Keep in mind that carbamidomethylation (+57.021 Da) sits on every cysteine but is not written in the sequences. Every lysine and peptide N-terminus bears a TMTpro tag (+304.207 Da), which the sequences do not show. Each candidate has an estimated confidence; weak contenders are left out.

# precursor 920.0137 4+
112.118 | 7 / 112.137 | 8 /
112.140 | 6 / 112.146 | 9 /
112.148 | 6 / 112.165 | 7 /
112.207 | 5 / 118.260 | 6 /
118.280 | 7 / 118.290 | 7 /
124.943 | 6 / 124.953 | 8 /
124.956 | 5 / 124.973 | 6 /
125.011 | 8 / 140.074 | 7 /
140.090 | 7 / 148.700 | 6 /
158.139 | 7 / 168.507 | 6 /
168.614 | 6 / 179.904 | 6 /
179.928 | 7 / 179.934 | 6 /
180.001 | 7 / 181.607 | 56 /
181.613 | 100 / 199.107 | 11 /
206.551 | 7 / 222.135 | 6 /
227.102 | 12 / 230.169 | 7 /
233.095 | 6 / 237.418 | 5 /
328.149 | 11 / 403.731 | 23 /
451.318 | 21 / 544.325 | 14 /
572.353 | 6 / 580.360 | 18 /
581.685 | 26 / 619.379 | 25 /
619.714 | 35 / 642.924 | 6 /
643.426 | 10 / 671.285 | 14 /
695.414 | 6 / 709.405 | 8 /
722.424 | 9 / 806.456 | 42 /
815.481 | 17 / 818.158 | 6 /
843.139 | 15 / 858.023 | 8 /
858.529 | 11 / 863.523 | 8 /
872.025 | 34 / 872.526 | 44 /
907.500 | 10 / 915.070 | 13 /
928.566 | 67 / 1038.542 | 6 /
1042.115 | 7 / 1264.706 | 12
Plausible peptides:
* KKDEESLIPETIDDLMTPEEK, 99%
Modifications: only the fixed ones
Monoisotopic mass: 3676.0275 Da
Mass error: -0.5 ppm
Matched intensity: 45%
Source protein: Intermembrane lipid transfer protein VPS13C (VPS13C, Q709C8)
Residues: 485-505
Species: Homo sapiens
Measured neutral mass: 3676.026 Da
Labelled peaks: 928.566 [b8^2]; 872.526 [b7^2+i]; 806.456 [y4]; 619.714 [b8^3+i]; 872.025 [b7^2]; 581.685 [b7^3]; 619.379 [b8^3]; 403.731 [y4^2]; 451.318 [y1]; 580.360 [y2]; 815.481 [b6^2]; 671.285 [int(PETIDD)]; 328.149 [int(PET)]; 907.500 [y5]; 709.405 [y3]; 1038.542 [y6]; 642.924 [b3^2]

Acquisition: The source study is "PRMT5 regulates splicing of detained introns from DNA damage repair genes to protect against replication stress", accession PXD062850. Organism(s): Homo sapiens. Sample conditions: material: Merkel cell carcinoma cells. Peptides were generated by digestion with trypsin. The instrument was Orbitrap Eclipse, and the fragmentation method was HCD.